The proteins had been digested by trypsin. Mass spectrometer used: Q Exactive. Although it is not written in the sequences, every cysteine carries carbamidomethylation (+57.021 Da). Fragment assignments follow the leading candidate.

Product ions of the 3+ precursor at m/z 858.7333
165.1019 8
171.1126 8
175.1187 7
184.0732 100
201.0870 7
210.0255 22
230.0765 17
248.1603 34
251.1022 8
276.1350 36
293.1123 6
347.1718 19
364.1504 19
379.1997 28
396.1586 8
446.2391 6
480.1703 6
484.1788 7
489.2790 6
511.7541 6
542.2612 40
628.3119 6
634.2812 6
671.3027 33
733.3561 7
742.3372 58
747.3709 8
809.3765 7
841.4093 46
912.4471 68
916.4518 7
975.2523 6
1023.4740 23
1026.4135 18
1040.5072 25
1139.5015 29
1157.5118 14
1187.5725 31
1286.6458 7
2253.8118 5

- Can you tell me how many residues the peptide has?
  It contains 23 residues.

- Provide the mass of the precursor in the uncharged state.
  From (m/z − 1.00728) × 3 we get 2573.178 Da.

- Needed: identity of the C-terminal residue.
  Residue: lysine (K).

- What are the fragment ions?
  171.1126 = int AV, 201.0870 = int AE, 230.0765 = b3, 248.1603 = y2, 251.1022 = int YS, 276.1350 = int FQ, 293.1123 = int EY, 347.1718 = int FQA, 364.1504 = int AEY, 379.1997 = y3, 396.1586 = int YMT, 446.2391 = int VFQA, 480.1703 = b5, 511.7541 = y9-H2O++, 542.2612 = y4, 671.3027 = y5, 742.3372 = y6, 841.4093 = y7, 912.4471 = y8, 1023.4740 = y9-NH3, 1026.4135 = b10-H2O, 1040.5072 = y9, 1139.5015 = b11-H2O, 1157.5118 = b11, 1187.5725 = y10, 1286.6458 = y11

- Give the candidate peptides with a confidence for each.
  GGDYSYTQATIMVFQAVAEYMTK (confidence 99%)

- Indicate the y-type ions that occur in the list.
  y2, y3, y4, y5, y6, y7, y8, y9, y10 and y11.

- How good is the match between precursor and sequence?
  m/z (calc) = 858.7345; error = -1.5 ppm.